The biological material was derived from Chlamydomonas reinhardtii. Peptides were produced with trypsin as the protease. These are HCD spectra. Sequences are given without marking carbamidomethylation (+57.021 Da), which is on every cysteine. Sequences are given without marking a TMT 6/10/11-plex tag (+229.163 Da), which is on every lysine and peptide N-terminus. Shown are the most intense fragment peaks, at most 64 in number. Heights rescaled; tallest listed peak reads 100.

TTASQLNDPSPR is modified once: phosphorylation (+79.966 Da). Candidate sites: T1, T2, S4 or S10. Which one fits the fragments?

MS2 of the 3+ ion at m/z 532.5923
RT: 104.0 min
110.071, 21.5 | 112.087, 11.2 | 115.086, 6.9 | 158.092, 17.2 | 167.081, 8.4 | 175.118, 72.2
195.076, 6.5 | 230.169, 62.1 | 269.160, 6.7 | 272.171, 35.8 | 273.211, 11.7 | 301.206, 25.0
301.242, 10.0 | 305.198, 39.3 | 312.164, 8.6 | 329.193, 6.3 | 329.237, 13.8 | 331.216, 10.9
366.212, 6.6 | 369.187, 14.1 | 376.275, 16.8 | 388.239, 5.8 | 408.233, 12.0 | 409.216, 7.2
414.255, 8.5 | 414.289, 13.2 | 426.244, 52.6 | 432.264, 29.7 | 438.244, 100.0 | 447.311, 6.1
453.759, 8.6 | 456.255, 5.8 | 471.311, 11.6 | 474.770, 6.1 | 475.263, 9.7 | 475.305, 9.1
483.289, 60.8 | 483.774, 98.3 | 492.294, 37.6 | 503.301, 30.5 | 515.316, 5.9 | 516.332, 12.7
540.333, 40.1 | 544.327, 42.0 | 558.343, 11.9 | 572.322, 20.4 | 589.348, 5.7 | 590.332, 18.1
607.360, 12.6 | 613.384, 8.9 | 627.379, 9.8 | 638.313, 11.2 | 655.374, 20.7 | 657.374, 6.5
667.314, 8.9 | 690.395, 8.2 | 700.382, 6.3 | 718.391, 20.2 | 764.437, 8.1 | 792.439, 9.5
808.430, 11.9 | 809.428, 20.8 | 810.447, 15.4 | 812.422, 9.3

The peptide is TTASQLNDPS(+79.97)PR; the site is S10. Placement on S10 fits b4 at 590.332 and b5 at 718.391; placement on S4 does not. Judged by b2 at 432.264, b3 at 503.301 and b5 at 718.391, the fit is to S10 and not to T2. Ion(s) b2 at 432.264, b3 at 503.301 and b5 at 718.391: match for S10, no match for T1.

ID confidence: confident
Fragment ions: {"y4-H3PO4": 438.244, "y1": 175.118, "whole tag": 230.169, "y2": 272.171, "b3": 503.301, "b2": 432.264, "b4-H2O": 572.322, "b5": 718.391, "b4": 590.332, "y1-NH3": 158.092, "immonium R-NH3": 112.087, "b1": 331.216, "a3": 475.305, "y6-H3PO4": 667.314, "b2-H2O": 414.255, "a5": 690.395, "b5-H2O": 700.382}